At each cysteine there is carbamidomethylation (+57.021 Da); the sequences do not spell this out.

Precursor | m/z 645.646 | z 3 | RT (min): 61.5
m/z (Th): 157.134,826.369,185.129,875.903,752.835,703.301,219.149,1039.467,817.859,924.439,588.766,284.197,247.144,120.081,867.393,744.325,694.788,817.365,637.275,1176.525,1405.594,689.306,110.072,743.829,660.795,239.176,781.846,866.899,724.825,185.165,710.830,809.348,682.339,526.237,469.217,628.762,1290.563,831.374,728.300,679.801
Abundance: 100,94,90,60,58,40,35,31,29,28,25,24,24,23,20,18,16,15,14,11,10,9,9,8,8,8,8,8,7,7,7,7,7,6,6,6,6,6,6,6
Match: ALVFVDNHDNQRGHGAGGA (confident)
Mods: none | Elemental formula: C81H123N29O27 | Calculated monoisotopic mass: 1933.9143 Da | Explained intensity: 91% | Bond coverage: 11 of 18 | Neutral mass: 1933.916 Da
Fragment assignments: 469.217 [y6], 526.237 [y7], 682.339 [y8], 924.439 [y10], 1039.467 [y11], 1176.525 [y12], 588.766 [y12^2+], 1290.563 [y13], 1405.594 [y14], 703.301 [y14^2+], 752.835 [y15^2+], 826.369 [y16^2+], 875.903 [y17^2+], 185.129 [b2], 284.197 [b3], 637.275 [y13-NH3^2+], 694.788 [y14-NH3^2+], 743.829 [y15-H2O^2+], 744.325 [y15-NH3^2+], 817.365 [y16-H2O^2+], 817.859 [y16-NH3^2+], 866.899 [y17-H2O^2+], 867.393 [y17-NH3^2+], 157.134 [a2], 219.149 [internal-VF-CO], 247.144 [internal-VF], 110.072 [imm H], 120.081 [imm F]

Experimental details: Species of origin: Homo sapiens. Recorded for this sample: material: stimulated saliva; extract: LysC and trypsin digest; method: nano-LC C18 reversed phase, Q Exactive HF, top12 DDA HCD. Peptides were fragmented with HCD.